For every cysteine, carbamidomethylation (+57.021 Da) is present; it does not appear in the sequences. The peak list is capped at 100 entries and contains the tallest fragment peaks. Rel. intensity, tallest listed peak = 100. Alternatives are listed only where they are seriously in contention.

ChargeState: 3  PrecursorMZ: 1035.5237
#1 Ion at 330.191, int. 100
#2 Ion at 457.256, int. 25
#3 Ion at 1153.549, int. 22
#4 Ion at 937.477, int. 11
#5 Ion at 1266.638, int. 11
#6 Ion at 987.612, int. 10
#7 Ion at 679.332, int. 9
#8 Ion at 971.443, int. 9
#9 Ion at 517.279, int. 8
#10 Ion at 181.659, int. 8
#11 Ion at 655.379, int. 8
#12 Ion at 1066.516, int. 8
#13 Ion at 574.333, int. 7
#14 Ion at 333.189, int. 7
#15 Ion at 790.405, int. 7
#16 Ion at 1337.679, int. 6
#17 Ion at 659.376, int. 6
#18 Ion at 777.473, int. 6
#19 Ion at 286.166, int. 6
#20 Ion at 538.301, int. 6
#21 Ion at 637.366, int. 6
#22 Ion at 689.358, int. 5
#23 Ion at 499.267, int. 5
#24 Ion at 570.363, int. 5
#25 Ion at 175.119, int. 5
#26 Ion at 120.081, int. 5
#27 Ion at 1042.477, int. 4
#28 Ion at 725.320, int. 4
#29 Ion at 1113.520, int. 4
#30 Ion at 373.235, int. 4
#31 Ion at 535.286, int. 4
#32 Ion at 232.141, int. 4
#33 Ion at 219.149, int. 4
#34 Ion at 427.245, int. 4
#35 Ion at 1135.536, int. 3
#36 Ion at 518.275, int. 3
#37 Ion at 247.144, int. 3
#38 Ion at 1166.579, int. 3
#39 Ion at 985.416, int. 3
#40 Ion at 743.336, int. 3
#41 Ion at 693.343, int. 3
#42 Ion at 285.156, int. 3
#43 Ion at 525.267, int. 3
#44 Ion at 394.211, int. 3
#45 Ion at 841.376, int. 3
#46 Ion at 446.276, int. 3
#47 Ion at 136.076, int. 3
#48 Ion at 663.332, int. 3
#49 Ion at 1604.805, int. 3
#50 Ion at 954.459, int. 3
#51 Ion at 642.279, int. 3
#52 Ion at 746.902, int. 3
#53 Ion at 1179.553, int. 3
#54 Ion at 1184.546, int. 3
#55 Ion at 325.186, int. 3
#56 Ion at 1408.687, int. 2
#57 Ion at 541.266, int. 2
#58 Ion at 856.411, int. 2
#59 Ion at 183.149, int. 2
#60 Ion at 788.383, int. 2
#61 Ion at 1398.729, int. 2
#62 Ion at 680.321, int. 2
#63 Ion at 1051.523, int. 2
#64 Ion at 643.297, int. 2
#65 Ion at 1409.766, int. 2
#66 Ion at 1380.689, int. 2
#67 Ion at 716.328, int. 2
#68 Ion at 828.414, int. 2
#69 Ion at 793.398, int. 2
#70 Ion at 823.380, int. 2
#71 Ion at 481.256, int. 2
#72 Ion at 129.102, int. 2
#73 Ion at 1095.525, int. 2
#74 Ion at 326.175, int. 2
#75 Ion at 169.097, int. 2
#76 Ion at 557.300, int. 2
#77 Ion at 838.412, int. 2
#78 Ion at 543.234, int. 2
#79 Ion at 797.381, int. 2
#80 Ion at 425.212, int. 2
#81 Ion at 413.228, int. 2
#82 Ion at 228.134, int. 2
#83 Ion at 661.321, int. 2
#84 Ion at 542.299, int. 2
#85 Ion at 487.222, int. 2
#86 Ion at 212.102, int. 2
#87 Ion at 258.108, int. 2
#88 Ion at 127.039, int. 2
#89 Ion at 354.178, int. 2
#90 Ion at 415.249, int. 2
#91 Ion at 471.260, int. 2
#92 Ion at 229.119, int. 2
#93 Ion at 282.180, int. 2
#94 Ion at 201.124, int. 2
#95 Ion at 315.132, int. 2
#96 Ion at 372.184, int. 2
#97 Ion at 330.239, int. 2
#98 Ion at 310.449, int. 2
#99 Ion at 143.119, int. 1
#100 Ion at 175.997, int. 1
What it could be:
* QGVSVALPSAGSGGGATIDAAALSEFTDQITGR	0.99
Formula: C131H214N38O49; Error: +2.3 ppm; Explained intensity: 28%; Bonds covered: 17 of 32; Neutral mass: 3103.549 Da
Assigned peaks:
1153.549  y10
937.477  y8
1266.638  y11
655.379  b7
1066.516  y9
574.333  y5
333.189  y3
790.405  y7
1337.679  y12
637.366  b7-H2O
689.358  y6
175.119  y1
120.081  F immonium
232.141  y2
1135.536  y10-H2O
285.156  b3
525.267  b6-NH3
446.276  y4
1380.689  b17-NH3
557.300  y5-NH3
542.299  b6
258.108  internal DAA
354.178  b4-H2O
471.260  b5
282.180  internal ALP
372.184  b4

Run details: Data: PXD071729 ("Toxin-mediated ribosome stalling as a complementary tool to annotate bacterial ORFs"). In terms of species, the sample is from Mycobacterium tuberculosis H37Rv. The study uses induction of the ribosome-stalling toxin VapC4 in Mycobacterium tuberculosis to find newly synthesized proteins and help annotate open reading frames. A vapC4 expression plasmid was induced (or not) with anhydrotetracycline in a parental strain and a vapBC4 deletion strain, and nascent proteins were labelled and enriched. Digestion protease: trypsin. Instrument: Orbitrap Eclipse.